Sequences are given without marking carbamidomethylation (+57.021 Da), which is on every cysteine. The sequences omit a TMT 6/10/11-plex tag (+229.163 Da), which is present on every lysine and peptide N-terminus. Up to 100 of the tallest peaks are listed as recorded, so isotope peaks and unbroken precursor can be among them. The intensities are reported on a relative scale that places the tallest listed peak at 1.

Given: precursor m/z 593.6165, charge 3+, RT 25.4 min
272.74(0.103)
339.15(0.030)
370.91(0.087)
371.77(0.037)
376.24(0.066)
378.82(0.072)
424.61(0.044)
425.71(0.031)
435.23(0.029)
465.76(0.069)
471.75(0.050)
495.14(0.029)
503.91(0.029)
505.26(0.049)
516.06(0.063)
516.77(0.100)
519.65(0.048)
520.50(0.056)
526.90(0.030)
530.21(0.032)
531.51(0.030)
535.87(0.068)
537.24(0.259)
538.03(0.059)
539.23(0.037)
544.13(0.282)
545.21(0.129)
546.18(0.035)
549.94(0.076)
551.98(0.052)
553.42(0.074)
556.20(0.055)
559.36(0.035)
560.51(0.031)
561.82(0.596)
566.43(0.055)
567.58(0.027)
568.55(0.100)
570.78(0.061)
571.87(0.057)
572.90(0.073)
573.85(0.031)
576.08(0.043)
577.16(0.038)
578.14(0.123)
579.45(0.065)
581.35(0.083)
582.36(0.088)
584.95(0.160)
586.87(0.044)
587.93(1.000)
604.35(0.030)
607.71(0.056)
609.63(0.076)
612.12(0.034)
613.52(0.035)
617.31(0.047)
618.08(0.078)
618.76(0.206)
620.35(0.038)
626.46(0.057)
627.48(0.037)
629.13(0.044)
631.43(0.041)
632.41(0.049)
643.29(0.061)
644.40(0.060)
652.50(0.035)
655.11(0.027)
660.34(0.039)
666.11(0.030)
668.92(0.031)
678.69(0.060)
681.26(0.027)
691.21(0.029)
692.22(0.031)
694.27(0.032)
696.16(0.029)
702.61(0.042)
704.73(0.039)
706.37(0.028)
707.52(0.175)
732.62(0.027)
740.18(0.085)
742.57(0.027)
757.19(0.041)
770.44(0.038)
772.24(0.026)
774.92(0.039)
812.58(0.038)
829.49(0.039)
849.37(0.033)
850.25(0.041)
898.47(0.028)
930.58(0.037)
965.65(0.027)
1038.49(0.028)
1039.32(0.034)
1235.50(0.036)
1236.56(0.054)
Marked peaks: no assignments
Best match: no peptide assigned
Observed mass: 1777.828 Da

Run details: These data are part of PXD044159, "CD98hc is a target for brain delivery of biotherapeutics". organism=Homo sapiens. Proteins were subjected to digestion with trypsin. Which instrument and fragmentation? Orbitrap Fusion and CID. MS2 resolution: low (0.5 m/z tolerance).